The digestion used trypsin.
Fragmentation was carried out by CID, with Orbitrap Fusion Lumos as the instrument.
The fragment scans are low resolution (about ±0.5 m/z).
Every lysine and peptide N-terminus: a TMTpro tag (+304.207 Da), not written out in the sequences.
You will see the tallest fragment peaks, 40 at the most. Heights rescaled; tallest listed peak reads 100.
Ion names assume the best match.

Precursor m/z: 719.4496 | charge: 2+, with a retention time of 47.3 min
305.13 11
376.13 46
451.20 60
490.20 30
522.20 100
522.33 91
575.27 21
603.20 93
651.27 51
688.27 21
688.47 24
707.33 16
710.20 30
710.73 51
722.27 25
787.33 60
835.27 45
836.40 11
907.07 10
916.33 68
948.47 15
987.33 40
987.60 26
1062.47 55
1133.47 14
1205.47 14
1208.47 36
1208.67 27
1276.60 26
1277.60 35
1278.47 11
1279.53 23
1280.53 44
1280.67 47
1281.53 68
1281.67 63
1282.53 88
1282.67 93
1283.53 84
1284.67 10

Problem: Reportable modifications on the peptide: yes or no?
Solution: No reportable modification.

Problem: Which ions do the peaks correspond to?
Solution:
522.20,y2
603.20,b3
916.33,b6
451.20,y1
787.33,b5
1062.47,y7
651.27,y3
376.13,b1
835.27,y5
987.33,b7
490.20,b2
710.20,precursor-H2O++
722.27,y4
575.27,a3
948.47,y6
836.40,y5 iso1

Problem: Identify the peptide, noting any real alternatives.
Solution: ANLLAEAK (firm)

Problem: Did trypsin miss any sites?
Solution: It has none.

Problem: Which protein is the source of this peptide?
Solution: Immunoglobulin G-binding protein A (spa, P38507, Staphylococcus aureus), residues 195 to 202.

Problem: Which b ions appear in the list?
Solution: b1, b2, b3, b5, b6 and b7.